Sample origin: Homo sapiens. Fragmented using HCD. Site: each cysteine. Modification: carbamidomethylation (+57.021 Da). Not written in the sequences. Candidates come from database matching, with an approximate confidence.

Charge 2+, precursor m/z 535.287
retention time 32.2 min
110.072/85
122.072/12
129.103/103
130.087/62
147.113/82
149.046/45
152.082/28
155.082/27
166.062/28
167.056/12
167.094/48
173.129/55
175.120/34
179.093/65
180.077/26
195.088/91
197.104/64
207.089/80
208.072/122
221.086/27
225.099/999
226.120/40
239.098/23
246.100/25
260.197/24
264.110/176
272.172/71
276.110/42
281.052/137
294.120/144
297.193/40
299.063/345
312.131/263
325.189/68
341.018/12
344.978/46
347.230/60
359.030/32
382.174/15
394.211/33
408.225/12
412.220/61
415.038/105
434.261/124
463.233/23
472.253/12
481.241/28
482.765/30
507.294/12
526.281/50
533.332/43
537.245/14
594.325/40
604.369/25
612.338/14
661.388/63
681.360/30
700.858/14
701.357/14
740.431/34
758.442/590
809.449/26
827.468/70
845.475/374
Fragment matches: 147.113 = y1 +K, 260.197 = y2 +L, 347.230 = y3 +S, 434.261 = y4 +S, 533.332 = y5 +V, 604.369 = y6 +A, 661.388 = y7 +G, 758.442 = y8 +P, 845.475 = y9 +S, 225.099 = b2 +SH, 312.131 = b3 +S, 537.245 = b6 +PGA, 129.103 = y1-H2O, 130.087 = y1-NH3, 740.431 = y8-H2O, 827.468 = y9-H2O, 482.765 = y10-H2O^2, 207.089 = b2-H2O, 294.120 = b3-H2O, 197.104 = a2, 526.281 = precursor-H2O^2, 155.082 = int PG, 226.120 = int PGA, 325.189 = int PGAV, 412.220 = int PGAVS, 110.072 = immonium H
Interpretation: SHSPGAVSSLK [99%]
Modified residues: none
Theoretical neutral mass: 1068.5564 Da
Intensity explained: 65%
Backbone bonds with an ion: 9 of 10
Residues the ladder does not order: S1-H2